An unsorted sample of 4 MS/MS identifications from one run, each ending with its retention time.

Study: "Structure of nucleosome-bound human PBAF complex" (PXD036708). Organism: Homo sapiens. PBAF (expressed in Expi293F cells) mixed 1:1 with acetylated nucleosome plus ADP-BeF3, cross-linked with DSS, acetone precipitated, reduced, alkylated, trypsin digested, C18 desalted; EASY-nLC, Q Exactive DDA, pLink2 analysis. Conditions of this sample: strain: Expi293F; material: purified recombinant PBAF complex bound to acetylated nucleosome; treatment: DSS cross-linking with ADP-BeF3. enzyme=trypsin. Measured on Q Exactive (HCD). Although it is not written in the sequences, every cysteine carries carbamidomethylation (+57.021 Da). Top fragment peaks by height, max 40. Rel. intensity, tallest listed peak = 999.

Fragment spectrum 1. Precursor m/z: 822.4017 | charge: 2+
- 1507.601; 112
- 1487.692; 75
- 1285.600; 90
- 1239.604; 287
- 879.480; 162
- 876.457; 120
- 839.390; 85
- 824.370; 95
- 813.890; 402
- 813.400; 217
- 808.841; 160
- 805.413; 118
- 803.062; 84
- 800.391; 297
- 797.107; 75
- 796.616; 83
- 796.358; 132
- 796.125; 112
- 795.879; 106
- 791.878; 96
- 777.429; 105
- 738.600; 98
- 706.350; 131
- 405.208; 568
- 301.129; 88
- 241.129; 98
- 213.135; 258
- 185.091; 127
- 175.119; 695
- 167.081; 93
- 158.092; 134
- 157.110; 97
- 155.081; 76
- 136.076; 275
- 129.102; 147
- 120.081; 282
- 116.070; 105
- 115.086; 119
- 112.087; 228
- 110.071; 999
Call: RTTPSYVAFTDTER, probability 0.99
Peak assignments: 175.12 is y1; 405.21 is y3; 839.39 is y7; 1285.60 is y11; 1487.69 is y13; 706.35 is b6; 805.41 is b7; 876.46 is b8; 1239.60 is b11; 158.09 is y1-NH3; 241.13 is b2-NH3; 777.43 is a7; 813.40 is precursor-H2O^2; 813.89 is precursor-NH3^2; 167.08 is internal-PS-H2O; 185.09 is internal-PS; 112.09 is imm R-NH3; 120.08 is imm F; 136.08 is imm Y
Recorded at 38.2 min

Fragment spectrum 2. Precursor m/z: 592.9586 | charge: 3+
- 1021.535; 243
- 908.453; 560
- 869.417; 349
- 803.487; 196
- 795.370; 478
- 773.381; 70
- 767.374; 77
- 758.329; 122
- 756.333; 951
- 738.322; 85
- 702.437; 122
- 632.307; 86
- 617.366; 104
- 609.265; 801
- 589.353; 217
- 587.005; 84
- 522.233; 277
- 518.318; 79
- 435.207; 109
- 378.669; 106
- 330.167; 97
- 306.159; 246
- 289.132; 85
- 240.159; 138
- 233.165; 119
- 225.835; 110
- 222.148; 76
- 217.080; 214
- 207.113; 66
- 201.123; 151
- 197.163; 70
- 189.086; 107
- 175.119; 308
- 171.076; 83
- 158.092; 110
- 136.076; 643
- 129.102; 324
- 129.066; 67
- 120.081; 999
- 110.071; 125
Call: KIN[Deamidated]MSGYILFSSEMR, probability 0.90
Peak assignments: 175.12 is y1; 306.16 is y2; 522.23 is y4; 609.27 is y5; 756.33 is y6; 378.67 is y6^2; 869.42 is y7; 632.31 is b6; 795.37 is b7; 908.45 is b8; 1021.54 is b9; 158.09 is y1-NH3; 289.13 is y2-NH3; 738.32 is y6-H2O; 767.37 is a7; 189.09 is internal-SE-CO; 217.08 is internal-SE; 120.08 is imm F; 136.08 is imm Y
Recorded at 81.3 min

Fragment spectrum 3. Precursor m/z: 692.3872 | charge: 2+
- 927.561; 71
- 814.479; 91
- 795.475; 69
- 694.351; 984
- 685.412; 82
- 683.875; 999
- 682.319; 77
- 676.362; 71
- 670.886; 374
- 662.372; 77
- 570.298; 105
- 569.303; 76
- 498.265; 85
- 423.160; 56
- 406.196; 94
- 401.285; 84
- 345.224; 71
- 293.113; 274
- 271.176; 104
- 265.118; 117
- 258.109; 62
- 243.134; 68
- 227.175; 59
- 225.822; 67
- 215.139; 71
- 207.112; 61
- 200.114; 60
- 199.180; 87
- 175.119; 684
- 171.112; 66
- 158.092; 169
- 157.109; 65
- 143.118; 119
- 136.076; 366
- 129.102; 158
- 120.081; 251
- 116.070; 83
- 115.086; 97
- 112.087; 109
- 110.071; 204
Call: [Carbamyl]-RQELEQVLGIR, probability 0.85
Peak assignments: 175.12 is y1; 345.22 is y3; 814.48 is y7; 927.56 is y8; 200.11 is b1; 570.30 is b4; 157.11 is y1-H2O; 158.09 is y1-NH3; 271.18 is y2-NH3; 682.32 is b5-NH3; 683.88 is precursor-NH3^2; 112.09 is imm R-NH3
Recorded at 74.9 min

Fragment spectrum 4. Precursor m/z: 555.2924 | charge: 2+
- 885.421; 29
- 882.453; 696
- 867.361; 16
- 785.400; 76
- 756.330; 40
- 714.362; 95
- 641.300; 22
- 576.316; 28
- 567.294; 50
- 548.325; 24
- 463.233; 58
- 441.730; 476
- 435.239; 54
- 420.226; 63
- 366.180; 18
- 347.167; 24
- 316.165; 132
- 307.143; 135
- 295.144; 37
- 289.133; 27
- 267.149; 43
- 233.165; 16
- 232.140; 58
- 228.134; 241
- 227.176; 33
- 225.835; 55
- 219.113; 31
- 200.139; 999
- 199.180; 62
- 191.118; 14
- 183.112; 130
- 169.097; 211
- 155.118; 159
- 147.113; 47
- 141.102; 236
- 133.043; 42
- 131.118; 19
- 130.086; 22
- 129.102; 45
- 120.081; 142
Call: NIPAFFLCK, probability 0.99
Peak assignments: 147.11 is y1; 307.14 is y2; 420.23 is y3; 567.29 is y4; 714.36 is y5; 785.40 is y6; 882.45 is y7; 441.73 is y7^2; 228.13 is b2; 129.10 is y1-H2O; 130.09 is y1-NH3; 289.13 is y2-H2O; 200.14 is a2; 141.10 is internal-PA-CO; 169.10 is internal-PA; 191.12 is internal-AF-CO; 219.11 is internal-AF; 267.15 is internal-FF-CO; 295.14 is internal-FF; 316.17 is internal-PAF; 366.18 is internal-AFF; 463.23 is internal-PAFF; 576.32 is internal-PAFFL; 120.08 is imm F; 133.04 is imm C(cam)
Recorded at 74.6 min